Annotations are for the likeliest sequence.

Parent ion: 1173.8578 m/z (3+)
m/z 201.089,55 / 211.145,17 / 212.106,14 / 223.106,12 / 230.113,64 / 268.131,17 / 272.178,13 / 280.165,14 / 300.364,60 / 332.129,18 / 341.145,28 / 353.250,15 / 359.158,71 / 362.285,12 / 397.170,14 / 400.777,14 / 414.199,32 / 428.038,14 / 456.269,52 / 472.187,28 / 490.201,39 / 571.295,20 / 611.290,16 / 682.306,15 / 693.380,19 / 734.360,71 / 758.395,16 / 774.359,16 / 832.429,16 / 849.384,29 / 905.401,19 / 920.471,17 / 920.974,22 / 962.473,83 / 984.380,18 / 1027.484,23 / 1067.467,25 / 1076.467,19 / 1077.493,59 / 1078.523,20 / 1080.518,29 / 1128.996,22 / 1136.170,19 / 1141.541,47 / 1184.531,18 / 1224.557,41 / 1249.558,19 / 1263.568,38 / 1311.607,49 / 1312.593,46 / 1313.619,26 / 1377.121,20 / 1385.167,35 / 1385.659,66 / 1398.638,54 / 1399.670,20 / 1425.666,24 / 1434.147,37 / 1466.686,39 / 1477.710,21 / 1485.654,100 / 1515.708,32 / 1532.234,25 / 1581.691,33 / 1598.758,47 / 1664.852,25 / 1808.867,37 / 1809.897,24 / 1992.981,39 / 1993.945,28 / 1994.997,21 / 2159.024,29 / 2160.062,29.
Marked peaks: {"456.269": "y3+", "571.295": "y4+", "734.360": "y5+", "849.384": "y6+", "962.473": "y7+", "1077.493": "y8+", "1224.557": "y9+", "1311.607": "y10+", "1398.638": "y11+", "1485.654": "y12+", "1598.758": "y13+", "1808.867": "y15+", "1992.981": "y17+", "1128.996": "y19++", "1312.593": "y22++", "1434.147": "y25++", "1515.708": "y26++", "230.113": "b3+", "359.158": "b4+", "490.201": "b5+", "1581.691": "y13-NH3+", "2159.024": "y19-H3PO4+", "1385.167": "y25-H3PO4++", "1425.666": "y25-NH3++", "1466.686": "y26-H3PO4++", "1532.234": "y27-H3PO4++", "212.106": "b3-H2O+", "341.145": "b4-H2O+", "472.187": "b5-H2O+", "201.089": "int(AE)", "211.145": "int(PL)", "332.129": "int(AEM)", "1385.659": "y25-H3PO4++ M+1"}
Top candidate: SAAEMYGSVTEHPS[Phospho]PSPLLSSSFDLDYDFQR[Label:13C(6)]
Probability: 80%
Not ruled out: SAAEMYGSVTEHPSPS[Phospho]PLLSSSFDLDYDFQR[Label:13C(6)], 15%
Localization is not certain.
Measured neutral mass: 3518.552 Da

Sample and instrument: The sample material stems from Homo sapiens. Recorded for this sample: strain: Jurkat (CD22BBz CAR clone) co-incubated with NALM6; material: cells; time: 15 min co-incubation; extract: phosphopeptides (TiO2 and Fe-NTA enrichment); fraction: high pH fraction 11. Digestion protease: trypsin. Spectra were acquired by HCD fragmentation; the instrument was Q Exactive HF-X.